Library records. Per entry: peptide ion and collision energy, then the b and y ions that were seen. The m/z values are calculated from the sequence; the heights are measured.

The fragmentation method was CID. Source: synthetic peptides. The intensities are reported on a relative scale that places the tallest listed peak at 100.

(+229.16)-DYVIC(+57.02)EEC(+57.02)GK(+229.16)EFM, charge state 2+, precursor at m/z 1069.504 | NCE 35
345.197/35 (b(1))
508.260/55 (b(2))
607.329/94 (b(3))
720.413/59 (b(4))
783.427/9 (y(4))
815.877/1 (y(11)^2)
840.449/26 (y(5))
856.923/80 (b(10)^2)
880.444/23 (b(5))
921.444/100 (b(11)^2)
994.979/74 (b(12)^2)
1000.479/46 (y(6))
1009.486/38 (b(6))
1129.522/41 (y(7))
1138.529/34 (b(7))
1258.565/31 (y(8))
1298.559/13 (b(8))
1355.581/7 (b(9))
1418.595/86 (y(9))
1531.679/69 (y(10))
1630.748/21 (y(11))
1793.811/26 (y(12))

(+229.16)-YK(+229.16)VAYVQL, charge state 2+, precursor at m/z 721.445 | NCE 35
260.160/1 (y(2))
359.229/2 (y(3))
393.234/2 (b(1))
460.802/16 (b(4)^2)
542.334/50 (b(5)^2)
591.868/40 (b(6)^2)
593.329/1 (y(5))
655.897/100 (b(7)^2)
692.398/3 (y(6))
750.491/3 (b(2))
849.560/4 (b(3))
920.597/6 (b(4))
1049.656/3 (y(7))
1083.660/9 (b(5))
1182.729/14 (b(6))

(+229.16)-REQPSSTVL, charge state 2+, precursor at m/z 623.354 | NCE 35
231.170/2 (y(2))
370.716/2 (b(4)^2)
386.271/5 (b(1))
414.232/5 (b(5)^2)
457.748/8 (b(6)^2)
508.272/72 (b(7)^2)
515.314/11 (b(2))
557.806/100 (b(8)^2)
603.335/8 (y(6))
643.372/14 (b(3))
731.393/3 (y(7))
827.457/2 (b(5))
914.489/3 (b(6))
1015.537/9 (b(7))
1114.605/2 (b(8))

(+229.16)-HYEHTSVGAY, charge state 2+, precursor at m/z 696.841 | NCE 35
253.118/2 (y(2))
310.140/3 (y(3))
367.229/3 (b(1))
367.677/1 (y(7)^2)
409.208/4 (y(4))
432.198/1 (y(8)^2)
449.224/11 (b(5)^2)
492.740/15 (b(6)^2)
496.240/6 (y(5))
513.730/3 (y(9)^2)
530.292/4 (b(2))
542.275/17 (b(7)^2)
570.785/58 (b(8)^2)
597.288/25 (y(6))
606.304/100 (b(9)^2)
659.335/13 (b(3))
734.347/4 (y(7))
796.394/12 (b(4))
863.389/2 (y(8))
897.442/10 (b(5))
984.474/6 (b(6))
1026.453/1 (y(9))
1083.542/2 (b(7))

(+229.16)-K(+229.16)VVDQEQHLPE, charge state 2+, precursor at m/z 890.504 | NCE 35
495.256/2 (y(4))
579.350/3 (b(6)^2)
587.428/2 (b(1))
643.379/9 (b(7)^2)
686.497/2 (b(2))
711.909/72 (b(8)^2)
752.357/4 (y(6))
768.451/100 (b(9)^2)
785.565/2 (b(3))
816.977/9 (b(10)^2)
880.416/1 (y(7))
900.592/8 (b(4))
1157.693/4 (b(6))
1285.752/5 (b(7))

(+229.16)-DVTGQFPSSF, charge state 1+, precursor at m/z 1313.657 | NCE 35
437.203/2 (y(4))
444.266/6 (b(2))
545.313/10 (b(3))
584.271/3 (y(5))
602.335/10 (b(4))
712.330/2 (y(6))
730.393/70 (b(5))
870.399/2 (y(8))
877.462/100 (b(6))
969.468/1 (y(9))
974.514/4 (b(7))
1061.547/11 (b(8))
1148.578/15 (b(9))

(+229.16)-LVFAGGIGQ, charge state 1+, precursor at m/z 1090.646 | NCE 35
343.254/8 (b(1))
442.323/22 (b(2))
589.391/29 (b(3))
649.330/2 (y(7))
660.428/33 (b(4))
717.450/22 (b(5))
748.399/3 (y(8))
774.471/61 (b(6))
887.555/100 (b(7))
944.577/67 (b(8))

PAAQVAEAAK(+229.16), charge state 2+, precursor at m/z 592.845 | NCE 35
169.097/1 (b(2))
240.134/6 (b(3))
368.193/23 (b(4))
376.276/37 (y(1))
447.313/51 (y(2))
467.261/32 (b(5))
473.282/9 (y(7)^2)
508.801/3 (y(8)^2)
518.350/47 (y(3))
538.298/20 (b(6))
544.319/4 (y(9)^2)
647.393/48 (y(4))
667.341/21 (b(7))
718.430/100 (y(5))
738.378/27 (b(8))
809.415/22 (b(9))
817.498/33 (y(6))
945.557/7 (y(7))
1016.594/5 (y(8))

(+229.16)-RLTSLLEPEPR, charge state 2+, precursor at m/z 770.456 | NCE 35
272.172/61 (y(2))
386.271/5 (b(1))
400.763/2 (b(5)^2)
498.267/66 (y(4))
499.355/12 (b(2))
521.827/3 (b(7)^2)
570.353/2 (b(8)^2)
577.824/3 (y(10)^2)
600.403/2 (b(3))
627.310/3 (y(5))
634.874/8 (b(9)^2)
683.401/6 (b(10)^2)
687.435/9 (b(4))
740.394/20 (y(6))
800.519/3 (b(5))
913.603/9 (b(6))
940.510/3 (y(8))
1041.557/9 (y(9))
1042.646/100 (b(7))
1139.699/2 (b(8))
1154.642/12 (y(10))
1268.741/89 (b(9))
1365.794/8 (b(10))